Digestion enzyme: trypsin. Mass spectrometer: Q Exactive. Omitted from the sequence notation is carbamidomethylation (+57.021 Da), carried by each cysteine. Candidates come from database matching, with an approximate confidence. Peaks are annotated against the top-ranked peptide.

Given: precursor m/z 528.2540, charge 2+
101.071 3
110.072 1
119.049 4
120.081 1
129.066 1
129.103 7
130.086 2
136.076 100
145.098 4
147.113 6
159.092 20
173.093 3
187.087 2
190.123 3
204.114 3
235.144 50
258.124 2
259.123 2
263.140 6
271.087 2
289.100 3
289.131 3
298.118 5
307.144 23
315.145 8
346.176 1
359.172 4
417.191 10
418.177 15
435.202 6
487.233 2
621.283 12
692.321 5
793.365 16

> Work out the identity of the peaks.
- 147.11: y1 +K
- 307.14: y2 +C
- 435.20: y3 +Q
- 621.28: y4 +W
- 692.32: y5 +A
- 793.37: y6 +T
- 263.14: b2 +YV
- 129.10: y1-H2O
- 130.09: y1-NH3
- 289.13: y2-H2O
- 417.19: y3-H2O
- 418.18: y3-NH3
- 346.18: b3-H2O
- 235.14: a2
- 145.10: TA-CO internal
- 173.09: TA internal
- 258.12: AW internal
- 289.10: QC internal
- 315.15: WQ internal
- 359.17: TAW internal
- 487.23: TAWQ internal
- 101.07: immonium Q
- 136.08: immonium Y
- 159.09: immonium W

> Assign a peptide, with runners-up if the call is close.
YVTAWQCK 99%

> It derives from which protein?
OmpA family protein (FUT82_09680, A0AAE6ITW8, Treponema phagedenis), residues 371 to 378 (other genes whose proteins hold it: 1).

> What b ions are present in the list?
b2.

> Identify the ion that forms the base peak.
At m/z 136.076 the ion is immonium Y, which denotes the immonium ion of tyrosine.